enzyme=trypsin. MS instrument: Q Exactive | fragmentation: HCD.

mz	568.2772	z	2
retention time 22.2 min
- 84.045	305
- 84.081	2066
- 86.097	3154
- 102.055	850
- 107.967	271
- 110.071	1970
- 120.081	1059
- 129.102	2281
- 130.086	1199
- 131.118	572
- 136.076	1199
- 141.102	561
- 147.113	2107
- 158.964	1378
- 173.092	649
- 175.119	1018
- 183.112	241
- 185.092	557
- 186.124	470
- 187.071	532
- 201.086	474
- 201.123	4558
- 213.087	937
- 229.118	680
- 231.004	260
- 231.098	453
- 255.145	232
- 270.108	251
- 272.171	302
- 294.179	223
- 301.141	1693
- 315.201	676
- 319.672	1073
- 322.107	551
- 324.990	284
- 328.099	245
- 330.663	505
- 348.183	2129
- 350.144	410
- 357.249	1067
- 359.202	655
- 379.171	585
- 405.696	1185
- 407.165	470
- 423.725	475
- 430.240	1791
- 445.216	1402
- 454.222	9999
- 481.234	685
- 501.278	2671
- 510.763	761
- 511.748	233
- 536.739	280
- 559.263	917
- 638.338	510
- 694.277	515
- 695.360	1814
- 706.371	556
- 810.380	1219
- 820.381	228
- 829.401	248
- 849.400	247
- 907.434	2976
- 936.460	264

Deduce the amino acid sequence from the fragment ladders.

Precursor record: m/z 568.2772 | charge 2+ | neutral mass 1134.540 Da.

y-ion series, C-terminus onward, starting at 19.018 (water plus a proton):
y1 175.119: +156.101 = R
y2 272.171: +97.052 = P
y3 359.202: +87.031 = S
y4 430.240: +71.038 = A
y5 501.278: +71.038 = A
y6 638.338: +137.060 = H
y7 695.360: +57.022 = G
y8 810.380: +115.020 = D
y9 907.434: +97.054 = P
What remains between the final y ion and the whole peptide (MH+)? 228.11 = a mass that would fit D + L/I, or E + V, or M + P

The steps fix <228.11>PDGHAASPR, where a mass stands for residues that they leave open.

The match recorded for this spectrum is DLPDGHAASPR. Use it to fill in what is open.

DL weighs 228.111, for the gap of 228.11.
Whole peptide: calculated 1134.542 Da, measured 1134.540.

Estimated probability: 0.99
Assigned peaks:
86.097	imm. L/I
110.071	imm. H
175.119	y(1)
185.092	SP internal
201.123	a(2)
213.087	PD internal
229.118	b(2)
255.145	y(2)-NH3
270.108	PDG internal
272.171	y(2)
319.672	y(6)^2
348.183	y(7)^2
359.202	y(3)
405.696	y(8)^2
407.165	PDGH internal
430.240	y(4)
445.216	y(9)-H2O^2
454.222	y(9)^2
501.278	y(5)
510.763	y(10)^2
638.338	y(6)
695.360	y(7)
810.380	y(8)
907.434	y(9)